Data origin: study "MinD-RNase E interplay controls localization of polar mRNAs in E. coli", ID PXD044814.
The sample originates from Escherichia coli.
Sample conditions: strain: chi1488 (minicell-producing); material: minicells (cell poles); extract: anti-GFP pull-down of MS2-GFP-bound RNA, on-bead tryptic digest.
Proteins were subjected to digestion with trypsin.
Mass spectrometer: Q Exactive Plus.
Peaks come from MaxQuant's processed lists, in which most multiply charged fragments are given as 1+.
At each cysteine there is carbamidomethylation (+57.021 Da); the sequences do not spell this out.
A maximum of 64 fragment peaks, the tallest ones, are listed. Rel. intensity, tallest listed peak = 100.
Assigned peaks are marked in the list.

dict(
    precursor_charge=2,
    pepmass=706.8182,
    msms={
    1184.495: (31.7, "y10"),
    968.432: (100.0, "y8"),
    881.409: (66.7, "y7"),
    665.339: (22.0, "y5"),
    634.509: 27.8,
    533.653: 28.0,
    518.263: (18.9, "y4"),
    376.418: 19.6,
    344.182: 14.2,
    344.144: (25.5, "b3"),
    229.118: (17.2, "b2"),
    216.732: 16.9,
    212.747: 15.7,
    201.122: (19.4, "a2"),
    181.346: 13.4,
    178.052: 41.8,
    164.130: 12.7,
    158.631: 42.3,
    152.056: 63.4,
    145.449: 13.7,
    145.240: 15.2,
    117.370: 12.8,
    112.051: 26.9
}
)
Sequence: LDDTSSEFNTQR (99%)
Modifications: none
Calculated monoisotopic mass: 1411.6216 Da
Backbone bonds with an ion: 6 of 11
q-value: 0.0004
Taxon: Escherichia coli
Measured neutral mass: 1411.622 Da